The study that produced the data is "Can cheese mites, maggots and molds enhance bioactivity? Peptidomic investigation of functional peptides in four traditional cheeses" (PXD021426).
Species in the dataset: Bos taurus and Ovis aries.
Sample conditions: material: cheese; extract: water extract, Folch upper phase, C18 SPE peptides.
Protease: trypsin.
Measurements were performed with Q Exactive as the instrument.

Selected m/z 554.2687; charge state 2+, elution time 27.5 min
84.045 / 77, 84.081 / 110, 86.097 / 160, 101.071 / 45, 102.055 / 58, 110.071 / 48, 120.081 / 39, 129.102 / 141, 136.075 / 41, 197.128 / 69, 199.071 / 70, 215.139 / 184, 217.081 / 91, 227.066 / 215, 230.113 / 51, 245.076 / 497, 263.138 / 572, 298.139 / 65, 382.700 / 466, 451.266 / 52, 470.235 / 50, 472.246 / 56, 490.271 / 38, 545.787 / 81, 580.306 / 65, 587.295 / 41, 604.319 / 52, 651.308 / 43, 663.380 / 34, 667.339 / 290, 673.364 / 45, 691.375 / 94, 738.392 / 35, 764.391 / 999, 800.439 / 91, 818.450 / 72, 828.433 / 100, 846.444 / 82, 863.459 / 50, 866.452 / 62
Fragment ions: [(84.045, "imm(E-H2O)"), (86.097, "imm(L/I)"), (102.055, "a1"), (136.075, "imm(Y)"), (197.128, "internal VP"), (217.081, "a2"), (227.066, "b2-H2O"), (245.076, "b2"), (382.700, "y6++"), (451.266, "y3"), (470.235, "internal PSER"), (580.306, "y4"), (667.339, "y5"), (764.391, "y6"), (863.459, "y7")]
Putative peptide: EDVPSERYL - high, 99%
Formula: C48H74N12O18 | Intensity explained: 59%